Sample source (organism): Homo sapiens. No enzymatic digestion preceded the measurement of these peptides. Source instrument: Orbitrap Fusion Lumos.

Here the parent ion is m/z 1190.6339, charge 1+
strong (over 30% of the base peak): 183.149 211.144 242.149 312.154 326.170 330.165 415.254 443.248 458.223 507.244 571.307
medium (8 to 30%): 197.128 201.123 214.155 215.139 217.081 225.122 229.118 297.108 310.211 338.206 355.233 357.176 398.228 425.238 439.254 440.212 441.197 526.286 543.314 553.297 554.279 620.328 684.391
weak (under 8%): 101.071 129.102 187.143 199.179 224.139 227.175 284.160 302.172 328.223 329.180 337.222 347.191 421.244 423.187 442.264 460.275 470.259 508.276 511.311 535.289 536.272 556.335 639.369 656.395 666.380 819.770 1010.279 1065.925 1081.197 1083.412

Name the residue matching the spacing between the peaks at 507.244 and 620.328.
For a gap of 113.084, the match is leucine or isoleucine (L/I), with residue mass 113.084.

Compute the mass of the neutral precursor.
A neutral mass of 1189.627 Da follows from (m/z − 1.00728) × 1.

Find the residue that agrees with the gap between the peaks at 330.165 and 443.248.
Taking the difference yields 113.083, in agreement with leucine or isoleucine (L/I), residue mass 113.084.

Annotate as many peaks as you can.
y2 297.108, y4 507.244, y5 620.328, b2 215.139, b3 330.165, b4 443.248, b5 571.307, b6 684.391, b5-18 553.297, b5-17 554.279, b6-18 666.380, a2 187.143, a3 302.172, a4 415.254, a5 543.314, a6 656.395, PLD internal 326.170, IQI internal 355.233, DIQ internal 357.176, IPLD internal 439.254, TDIQ internal 458.223, DIQI internal 470.259, imm(Q) 101.071

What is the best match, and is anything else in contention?
ITDIQIPLDY
Confidence in the match: very strong, 99%
Other candidates: none in contention

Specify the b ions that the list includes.
b2, b3, b4, b5 and b6.